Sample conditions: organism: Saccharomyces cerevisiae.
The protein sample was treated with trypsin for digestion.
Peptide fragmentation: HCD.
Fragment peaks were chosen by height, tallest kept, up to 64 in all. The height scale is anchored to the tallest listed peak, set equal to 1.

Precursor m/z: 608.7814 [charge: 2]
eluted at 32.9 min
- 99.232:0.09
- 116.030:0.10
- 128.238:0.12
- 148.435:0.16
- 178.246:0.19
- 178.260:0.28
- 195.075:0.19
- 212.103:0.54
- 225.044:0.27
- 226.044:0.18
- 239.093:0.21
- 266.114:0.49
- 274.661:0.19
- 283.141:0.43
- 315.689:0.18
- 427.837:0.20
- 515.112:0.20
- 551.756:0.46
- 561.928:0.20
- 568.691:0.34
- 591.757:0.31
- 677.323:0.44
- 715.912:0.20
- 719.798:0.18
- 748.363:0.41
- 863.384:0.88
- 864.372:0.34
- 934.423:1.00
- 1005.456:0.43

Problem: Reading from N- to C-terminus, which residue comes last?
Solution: Lysine (K)

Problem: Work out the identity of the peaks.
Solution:
mz,ion
934.42,y(10)
863.38,y(9)
212.10,b(2)
266.11,b(3)-NH3
551.76,y(12)(2+)
677.32,y(7)
283.14,b(3)
1005.46,y(11)
748.36,y(8)
195.08,b(2)-NH3

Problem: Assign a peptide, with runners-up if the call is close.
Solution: {"NPAADAGSNNASK": "firm, 99%"}

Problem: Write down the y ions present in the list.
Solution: y7, y8, y9, y10, y11 and y12.